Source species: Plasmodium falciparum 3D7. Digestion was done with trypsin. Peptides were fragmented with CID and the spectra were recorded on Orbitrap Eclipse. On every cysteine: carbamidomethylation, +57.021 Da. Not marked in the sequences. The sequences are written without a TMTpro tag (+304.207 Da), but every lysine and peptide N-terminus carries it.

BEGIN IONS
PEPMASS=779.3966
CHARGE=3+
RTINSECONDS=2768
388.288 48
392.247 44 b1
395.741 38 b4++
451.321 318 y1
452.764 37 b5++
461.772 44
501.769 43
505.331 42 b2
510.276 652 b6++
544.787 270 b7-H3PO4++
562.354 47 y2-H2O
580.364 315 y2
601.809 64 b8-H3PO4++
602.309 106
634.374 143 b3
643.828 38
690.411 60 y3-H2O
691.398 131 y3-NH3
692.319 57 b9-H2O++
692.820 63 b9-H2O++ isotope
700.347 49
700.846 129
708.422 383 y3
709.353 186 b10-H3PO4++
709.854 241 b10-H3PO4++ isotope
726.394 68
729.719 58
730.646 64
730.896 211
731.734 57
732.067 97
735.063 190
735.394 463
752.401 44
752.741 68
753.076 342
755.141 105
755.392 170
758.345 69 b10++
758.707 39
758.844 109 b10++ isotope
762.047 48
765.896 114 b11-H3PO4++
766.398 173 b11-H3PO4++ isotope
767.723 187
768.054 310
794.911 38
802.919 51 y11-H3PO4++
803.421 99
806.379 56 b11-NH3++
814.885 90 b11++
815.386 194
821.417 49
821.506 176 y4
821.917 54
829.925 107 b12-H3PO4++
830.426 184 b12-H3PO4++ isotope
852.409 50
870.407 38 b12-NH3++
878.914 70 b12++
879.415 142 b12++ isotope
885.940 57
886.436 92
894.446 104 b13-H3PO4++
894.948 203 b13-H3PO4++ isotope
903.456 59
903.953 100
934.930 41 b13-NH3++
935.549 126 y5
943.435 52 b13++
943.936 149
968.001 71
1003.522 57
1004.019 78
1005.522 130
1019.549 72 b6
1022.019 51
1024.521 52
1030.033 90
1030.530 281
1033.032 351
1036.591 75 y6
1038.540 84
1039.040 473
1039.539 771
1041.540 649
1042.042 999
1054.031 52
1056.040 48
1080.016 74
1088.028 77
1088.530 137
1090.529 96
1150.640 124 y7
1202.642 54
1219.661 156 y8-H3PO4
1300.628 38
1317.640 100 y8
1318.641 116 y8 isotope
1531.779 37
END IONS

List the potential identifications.
SLERNDS[Phospho]NTNIQEK
Conf.: confident

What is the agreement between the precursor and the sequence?
The calculated value is m/z 779.3961, and the resulting error is +0.6 ppm.

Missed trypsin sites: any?
1 found, after R4.